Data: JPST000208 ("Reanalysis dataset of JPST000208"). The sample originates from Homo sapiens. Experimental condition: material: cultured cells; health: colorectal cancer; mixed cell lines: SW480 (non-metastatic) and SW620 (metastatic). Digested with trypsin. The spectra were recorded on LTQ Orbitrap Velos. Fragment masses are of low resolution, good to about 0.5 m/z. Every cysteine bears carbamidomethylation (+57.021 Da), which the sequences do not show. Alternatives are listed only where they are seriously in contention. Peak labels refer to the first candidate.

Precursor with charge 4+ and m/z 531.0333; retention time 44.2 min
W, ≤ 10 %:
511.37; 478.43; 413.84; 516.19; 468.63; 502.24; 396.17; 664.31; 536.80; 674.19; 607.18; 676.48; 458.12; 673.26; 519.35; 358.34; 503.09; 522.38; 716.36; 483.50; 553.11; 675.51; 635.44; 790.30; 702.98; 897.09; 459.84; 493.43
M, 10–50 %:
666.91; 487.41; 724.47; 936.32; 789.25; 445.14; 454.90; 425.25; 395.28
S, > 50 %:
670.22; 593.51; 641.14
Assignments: y3 (425.25), y5 (716.36), y7^2+ (487.41), y8^2+ (536.80), y9^2+ (593.51), y10^2+ (666.91), y10^3+ (445.14), y11^2+ (724.47), y14^2+ (897.09), y15^3+ (641.14), y16^3+ (670.22), b4 (458.12), b6 (674.19), b7 (789.25), b7^2+ (395.28), b8 (936.32), b8^2+ (468.63), b9-18^2+ (516.19), b7 isotope (790.30)
First choice: ISKESEDFIVEQYKHLR
Probability correct: 99%
Precursor error: +6.5 ppm
Measured neutral mass: 2120.104 Da